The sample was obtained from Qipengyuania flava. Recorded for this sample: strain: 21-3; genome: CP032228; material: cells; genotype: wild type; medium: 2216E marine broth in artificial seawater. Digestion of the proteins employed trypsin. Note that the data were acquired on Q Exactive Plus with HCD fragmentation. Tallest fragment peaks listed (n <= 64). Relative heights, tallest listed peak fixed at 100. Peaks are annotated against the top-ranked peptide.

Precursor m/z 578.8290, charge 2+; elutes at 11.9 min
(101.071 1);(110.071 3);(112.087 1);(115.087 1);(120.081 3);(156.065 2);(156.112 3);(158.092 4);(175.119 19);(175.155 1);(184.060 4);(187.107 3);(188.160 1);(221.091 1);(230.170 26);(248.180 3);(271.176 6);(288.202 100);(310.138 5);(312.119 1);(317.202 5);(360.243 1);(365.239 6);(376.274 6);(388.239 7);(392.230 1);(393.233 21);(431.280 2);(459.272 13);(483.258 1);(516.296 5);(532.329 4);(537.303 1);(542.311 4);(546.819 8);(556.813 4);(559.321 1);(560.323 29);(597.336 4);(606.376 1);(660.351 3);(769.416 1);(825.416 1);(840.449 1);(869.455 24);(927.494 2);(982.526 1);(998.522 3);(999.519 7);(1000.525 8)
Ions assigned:
175.119 → y1
288.202 → y2
597.336 → y5
769.416 → y7
840.449 → y8
317.202 → b1
388.239 → b2
459.272 → b3
560.323 → b4
869.455 → b7
158.092 → y1-NH3
271.176 → y2-NH3
483.258 → y4-NH3
542.311 → b4-H2O
360.243 → a2
431.280 → a3
532.329 → a4
310.138 → int. PPD
112.087 → R-NH3 immonium
230.170 → cleaved tag
Shortlist:
#1 (+229.16)-SAATPPDLR: 99%
Modified residues: a TMT 6/10/11-plex tag on the N-terminus | Elemental formula: C47[13C]4H86N13[15N]O16 | Calculated monoisotopic mass: 1155.6451 Da | Precursor error: -1.4 ppm | Explained intensity: 70% | Cleavages seen: 6 of 8 | Species: Qipengyuania flava | Observed mass: 1155.643 Da | Residues whose order the peaks leave open: P5-D7